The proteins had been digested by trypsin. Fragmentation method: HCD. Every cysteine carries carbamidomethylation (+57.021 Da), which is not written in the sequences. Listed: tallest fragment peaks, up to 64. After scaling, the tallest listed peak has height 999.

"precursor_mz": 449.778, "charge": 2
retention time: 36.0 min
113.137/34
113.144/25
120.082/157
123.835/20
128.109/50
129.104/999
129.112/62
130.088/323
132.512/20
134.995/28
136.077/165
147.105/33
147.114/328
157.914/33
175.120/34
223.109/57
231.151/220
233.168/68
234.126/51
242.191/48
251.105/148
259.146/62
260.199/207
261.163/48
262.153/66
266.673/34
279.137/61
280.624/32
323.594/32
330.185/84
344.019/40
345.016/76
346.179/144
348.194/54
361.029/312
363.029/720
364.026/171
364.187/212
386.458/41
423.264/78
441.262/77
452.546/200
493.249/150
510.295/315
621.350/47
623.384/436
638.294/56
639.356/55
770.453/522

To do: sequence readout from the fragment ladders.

The precursor has m/z 449.778 and charge 2+, which gives a neutral mass of 897.541 Da.

Stepping through the y ions from the C-terminus, beginning from water plus a proton (19.018):
y1 147.114: +128.096 = K
y2 260.199: +113.085 = L/I
y3 423.264: +163.065 = Y
y4 510.295: +87.031 = S
y5 623.384: +113.089 = L/I
y6 770.453: +147.069 = F
Interval from the last y ion to the full peptide (MH+): 128.10 = K

The spectrum matches KFISYLK, whose calculated mass is 897.532 Da. These steps cannot tell L from I.

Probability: 99%
Fragment matches: 147.114 is y(1)+ +K | 260.199 is y(2)+ +L | 423.264 is y(3)+ +Y | 510.295 is y(4)+ +S | 623.384 is y(5)+ +I | 770.453 is y(6)+ +F | 639.356 is b(5)+ | 129.104 is y(1)-H2O+ | 130.088 is y(1)-NH3+ | 242.191 is y(2)-H2O+ | 259.146 is b(2)-NH3+ | 621.350 is b(5)-H2O+ | 441.262 is p-NH3++ | 330.185 is internal-FIS-H2O | 346.179 is internal-ISY-H2O | 348.194 is internal-FIS | 364.187 is internal-ISY | 120.082 is Imm-F | 136.077 is Imm-Y